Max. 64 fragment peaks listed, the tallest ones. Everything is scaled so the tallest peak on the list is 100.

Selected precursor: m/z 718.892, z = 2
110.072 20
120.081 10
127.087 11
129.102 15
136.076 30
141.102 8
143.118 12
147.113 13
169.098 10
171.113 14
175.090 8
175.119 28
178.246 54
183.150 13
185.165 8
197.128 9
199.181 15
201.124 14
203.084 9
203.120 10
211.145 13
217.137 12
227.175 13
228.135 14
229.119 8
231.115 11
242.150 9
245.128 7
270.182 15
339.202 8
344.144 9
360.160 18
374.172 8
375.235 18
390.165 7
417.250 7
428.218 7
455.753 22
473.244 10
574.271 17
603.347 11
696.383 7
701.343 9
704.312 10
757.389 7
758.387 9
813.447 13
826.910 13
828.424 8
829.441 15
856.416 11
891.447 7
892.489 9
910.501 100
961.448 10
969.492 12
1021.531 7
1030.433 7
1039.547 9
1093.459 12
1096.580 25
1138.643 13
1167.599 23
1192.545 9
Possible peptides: {"GLVAGEPPALDLER": "99%"}
Mods: none
Molecular formula: C63H105N17O21
Calculated monoisotopic mass: 1435.7671 Da
Share of listed intensity explained: 30%
Bonds covered: 7 of 13
Measured neutral mass: 1435.769 Da
Residues whose order the peaks leave open: G1-L2, A4-G5, P8-D11, L12-E13
Peaks accounted for:
m/z 175.12: y1
m/z 417.25: y3
m/z 813.45: y7
m/z 910.50: y8
m/z 455.75: y8²⁺
m/z 1039.55: y9
m/z 1167.60: y11
m/z 171.11: b2
m/z 270.18: b3
m/z 892.49: y8-H2O
m/z 1021.53: y9-H2O
m/z 143.12: a2
m/z 228.14: int. VAG

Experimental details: Sample: Moorella thermoacetica ATCC 39073. Experimental condition: strain: ATCC 39073. Digestion of the proteins employed trypsin. Which instrument and fragmentation? Orbitrap Fusion Lumos and HCD.